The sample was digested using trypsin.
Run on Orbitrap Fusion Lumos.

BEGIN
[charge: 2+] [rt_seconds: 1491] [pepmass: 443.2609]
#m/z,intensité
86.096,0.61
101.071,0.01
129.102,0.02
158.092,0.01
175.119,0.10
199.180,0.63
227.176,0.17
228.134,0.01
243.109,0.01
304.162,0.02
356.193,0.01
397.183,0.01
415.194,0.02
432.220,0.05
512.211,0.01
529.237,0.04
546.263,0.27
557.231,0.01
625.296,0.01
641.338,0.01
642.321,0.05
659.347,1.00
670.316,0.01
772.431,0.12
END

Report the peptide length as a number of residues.
Residue count: 7.

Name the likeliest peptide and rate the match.
LILNQER
Estimated confidence: 99%

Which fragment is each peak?
86.096 immonium L/I, 101.071 immonium Q, 158.092 y1-NH3, 175.119 y1, 199.180 a2, 227.176 b2, 228.134 internal LN, 243.109 internal NQ, 304.162 y2, 356.193 internal LNQ, 415.194 y3-NH3, 432.220 y3, 529.237 y4-NH3, 546.263 y4, 641.338 y5-H2O, 642.321 y5-NH3, 659.347 y5, 772.431 y6

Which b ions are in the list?
b2.

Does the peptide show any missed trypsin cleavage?
Missed sites: 0.